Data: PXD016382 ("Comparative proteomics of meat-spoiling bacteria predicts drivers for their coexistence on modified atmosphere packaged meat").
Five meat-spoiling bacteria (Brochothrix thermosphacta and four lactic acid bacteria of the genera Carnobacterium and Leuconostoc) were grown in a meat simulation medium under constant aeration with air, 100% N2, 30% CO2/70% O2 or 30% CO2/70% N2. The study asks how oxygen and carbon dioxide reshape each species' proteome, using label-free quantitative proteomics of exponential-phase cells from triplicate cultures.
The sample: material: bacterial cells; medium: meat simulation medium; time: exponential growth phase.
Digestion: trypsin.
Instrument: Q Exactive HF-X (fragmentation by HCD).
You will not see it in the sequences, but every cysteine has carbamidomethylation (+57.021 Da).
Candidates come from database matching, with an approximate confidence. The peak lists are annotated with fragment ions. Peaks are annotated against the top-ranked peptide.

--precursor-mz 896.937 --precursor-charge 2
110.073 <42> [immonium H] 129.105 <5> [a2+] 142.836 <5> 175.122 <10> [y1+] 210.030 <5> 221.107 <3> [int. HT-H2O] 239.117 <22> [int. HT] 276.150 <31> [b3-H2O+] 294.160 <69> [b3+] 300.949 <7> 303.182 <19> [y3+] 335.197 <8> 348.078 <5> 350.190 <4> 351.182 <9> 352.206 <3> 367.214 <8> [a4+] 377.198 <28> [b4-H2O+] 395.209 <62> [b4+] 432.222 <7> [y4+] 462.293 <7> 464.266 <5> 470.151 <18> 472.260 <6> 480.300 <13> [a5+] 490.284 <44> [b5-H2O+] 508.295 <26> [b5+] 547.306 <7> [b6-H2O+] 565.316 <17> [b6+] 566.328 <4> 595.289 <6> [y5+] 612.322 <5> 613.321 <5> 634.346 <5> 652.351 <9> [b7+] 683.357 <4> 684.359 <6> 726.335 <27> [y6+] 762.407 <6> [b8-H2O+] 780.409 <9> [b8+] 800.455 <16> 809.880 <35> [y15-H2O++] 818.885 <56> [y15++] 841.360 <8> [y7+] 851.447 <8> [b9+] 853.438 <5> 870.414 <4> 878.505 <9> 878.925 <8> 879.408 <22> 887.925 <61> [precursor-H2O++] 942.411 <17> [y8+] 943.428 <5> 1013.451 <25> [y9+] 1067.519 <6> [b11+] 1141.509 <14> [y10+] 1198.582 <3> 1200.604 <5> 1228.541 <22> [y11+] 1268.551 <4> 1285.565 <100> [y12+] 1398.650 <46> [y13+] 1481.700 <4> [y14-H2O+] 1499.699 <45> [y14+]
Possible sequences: {"GVHTLGSQATDMYEGAR": "strong, 90%"}
Mods: none; Formula: C74H117N23O27S; Matched intensity: 83%; Backbone bonds with an ion: 14 of 16; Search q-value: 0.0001; Protein: Cysteine desulfurase (sufS, A0A1D2JWC2); Organism: Brochothrix thermosphacta; Neutral mass: 1791.859 Da